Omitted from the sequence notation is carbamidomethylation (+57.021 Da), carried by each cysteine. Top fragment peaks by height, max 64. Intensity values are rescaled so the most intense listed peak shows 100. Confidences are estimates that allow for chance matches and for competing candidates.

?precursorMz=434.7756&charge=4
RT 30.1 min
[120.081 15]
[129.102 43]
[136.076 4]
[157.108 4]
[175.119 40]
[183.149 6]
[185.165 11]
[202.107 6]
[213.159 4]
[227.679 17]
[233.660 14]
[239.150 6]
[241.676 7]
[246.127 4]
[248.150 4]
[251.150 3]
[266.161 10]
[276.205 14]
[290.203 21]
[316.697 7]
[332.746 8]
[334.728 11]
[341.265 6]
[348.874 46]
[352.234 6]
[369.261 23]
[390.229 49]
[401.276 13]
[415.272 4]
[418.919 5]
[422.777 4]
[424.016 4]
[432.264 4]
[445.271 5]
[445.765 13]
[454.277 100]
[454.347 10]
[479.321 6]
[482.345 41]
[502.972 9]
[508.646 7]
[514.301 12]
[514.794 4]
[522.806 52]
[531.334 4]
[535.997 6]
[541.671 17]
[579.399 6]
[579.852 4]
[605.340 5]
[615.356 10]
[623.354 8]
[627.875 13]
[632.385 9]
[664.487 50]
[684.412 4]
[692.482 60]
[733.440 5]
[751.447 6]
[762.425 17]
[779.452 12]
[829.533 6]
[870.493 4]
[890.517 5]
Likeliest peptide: LVRIPLHKFTSIRR, firm
Mods: none
Elemental formula: C80H138N26O17
Monoisotopic mass: 1735.0733 Da
Error: -0.0 ppm
Explained intensity: 76%
Bond coverage: 11 of 13
From protein: Cathepsin D (CTSD, P07339)
Species: Homo sapiens
Measured neutral mass: 1735.073 Da
Stretches of unproven order: S11-R13
Annotation:
* 175.119 = y1
* 531.334 = y4
* 632.385 = y5
* 316.697 = y5^2
* 779.452 = y6
* 390.229 = y6^2
* 454.277 = y7^2
* 522.806 = y8^2
* 348.874 = y8^3
* 627.875 = y10^2
* 418.919 = y10^3
* 684.412 = y11^2
* 508.646 = y12^3
* 541.671 = y13^3
* 213.159 = b2
* 369.261 = b3
* 482.345 = b4
* 241.676 = b4^2
* 579.399 = b5
* 290.203 = b5^2
* 692.482 = b6
* 829.533 = b7
* 415.272 = b7^2
* 479.321 = b8^2
* 157.108 = y1-18
* 615.356 = y5-17
* 762.425 = y6-17
* 890.517 = y7-17
* 445.271 = y7-18^2
* 445.765 = y7-17^2
* 352.234 = b3-17
* 185.165 = a2
* 341.265 = a3
* 454.347 = a4
* 664.487 = a6
* 251.150 = internal LH
* 266.161 = internal HK
* 120.081 = imm F

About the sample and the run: Derived from Homo sapiens. Tandem mass spectra were obtained by HCD.